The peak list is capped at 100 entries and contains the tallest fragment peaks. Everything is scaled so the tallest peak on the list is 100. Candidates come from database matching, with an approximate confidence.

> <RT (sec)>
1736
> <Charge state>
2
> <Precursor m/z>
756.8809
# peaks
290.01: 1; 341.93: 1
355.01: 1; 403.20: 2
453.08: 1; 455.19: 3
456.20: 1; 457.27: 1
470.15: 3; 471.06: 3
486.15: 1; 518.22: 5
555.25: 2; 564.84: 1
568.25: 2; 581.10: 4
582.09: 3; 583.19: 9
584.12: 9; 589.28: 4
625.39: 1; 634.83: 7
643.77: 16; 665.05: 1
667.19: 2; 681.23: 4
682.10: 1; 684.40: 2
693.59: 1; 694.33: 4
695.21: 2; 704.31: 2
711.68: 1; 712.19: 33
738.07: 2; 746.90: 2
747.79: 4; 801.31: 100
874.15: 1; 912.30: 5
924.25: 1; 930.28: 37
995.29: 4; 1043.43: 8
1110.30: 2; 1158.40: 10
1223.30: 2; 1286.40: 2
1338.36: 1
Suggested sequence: LLQDLEPDADIDR, probability 0.99
Mods: none
Calculated monoisotopic mass: 1511.7468 Da
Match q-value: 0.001
Protein match: Uncharacterized protein (VNG_1329H, Q9HQ49)
Residues: 37-49
Protein's organism: Halobacterium salinarum
Measured neutral mass: 1511.747 Da
Order not fixed by the main ion series: P7-D8, D12-R13
What each peak is: 801.31 y_7+ | 930.28 y_8+ | 712.19 b_6+ | 643.77 y_11++ | 1158.40 y_10+ | 583.19 b_5+ | 1043.43 y_9+ | 634.83 y_11-H2O++ | 518.22 y_4+ | 912.30 y_8-H2O+ | 995.29 b_9+ | 747.79 precursor-H2O++ | 589.28 y_5+ | 694.33 b_6-H2O+ | 470.15 b_4+ | 555.25 a_5+ | 1223.30 b_11+ | 1110.30 b_10+ | 684.40 a_6+

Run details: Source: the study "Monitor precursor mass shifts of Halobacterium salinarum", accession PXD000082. Organisms in this study: Halobacterium salinarum and Homo sapiens. Conditions of this sample: strain: NRC-1; material: gas vesicle-depleted cell lysate; medium: complex Halobacterium medium with trace metals (CM+). Proteolysis was carried out with trypsin. Spectra were recorded on LTQ Orbitrap using CID fragmentation. Fragment masses are of low resolution, good to about 0.5 m/z.